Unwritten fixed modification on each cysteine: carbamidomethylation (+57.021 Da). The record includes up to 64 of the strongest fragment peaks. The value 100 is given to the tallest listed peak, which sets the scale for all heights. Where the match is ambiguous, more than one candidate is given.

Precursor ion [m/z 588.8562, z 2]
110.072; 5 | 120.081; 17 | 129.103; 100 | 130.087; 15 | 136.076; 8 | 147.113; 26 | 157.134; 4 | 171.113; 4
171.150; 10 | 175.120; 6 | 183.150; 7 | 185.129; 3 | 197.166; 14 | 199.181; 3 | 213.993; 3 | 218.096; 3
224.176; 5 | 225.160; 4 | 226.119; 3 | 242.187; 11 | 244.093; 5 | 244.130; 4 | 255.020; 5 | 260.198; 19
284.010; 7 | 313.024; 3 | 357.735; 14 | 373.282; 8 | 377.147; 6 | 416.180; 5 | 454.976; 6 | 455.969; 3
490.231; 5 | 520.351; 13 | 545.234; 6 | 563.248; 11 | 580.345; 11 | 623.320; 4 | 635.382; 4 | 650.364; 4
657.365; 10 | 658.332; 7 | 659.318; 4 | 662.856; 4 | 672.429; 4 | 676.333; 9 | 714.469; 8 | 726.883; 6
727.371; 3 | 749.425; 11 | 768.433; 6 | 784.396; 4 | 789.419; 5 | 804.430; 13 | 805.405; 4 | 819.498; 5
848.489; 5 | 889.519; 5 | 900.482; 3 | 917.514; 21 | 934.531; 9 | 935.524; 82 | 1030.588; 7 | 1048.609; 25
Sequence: KISVNDFIIK
Estimated probability: 99%
Chemical formula: C55H93N13O15; Theoretical neutral mass: 1175.6914 Da; Explained intensity: 65%; Backbone bonds with an ion: 9 of 9; From protein: Dihydrolipoyllysine-residue acetyltransferase component of pyruvate dehydrogenase complex, mitochondrial (DLAT, P10515); Protein positions: 473-482; Protein's organism: Homo sapiens; Observed mass: 1175.698 Da; Residues whose order the peaks leave open: none
Ion assignments: immonium F 120.081; y1-H2O 129.103; y1-NH3 130.087; y1 147.113; b2-H2O 224.176; b2-NH3 225.160; b2 242.187; y2 260.198; y3 373.282; int NDF 377.147; int SVND 416.180; int NDFI 490.231; y4 520.351; parent-NH3++ 580.345; y5 635.382; b6 657.365; y6 749.425; b7 804.430; y7 848.489; a8 889.519; b8-NH3 900.482; b8 917.514; y8 935.524; y9 1048.609

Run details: The sample originates from Homo sapiens. Precursor fragmentation: HCD.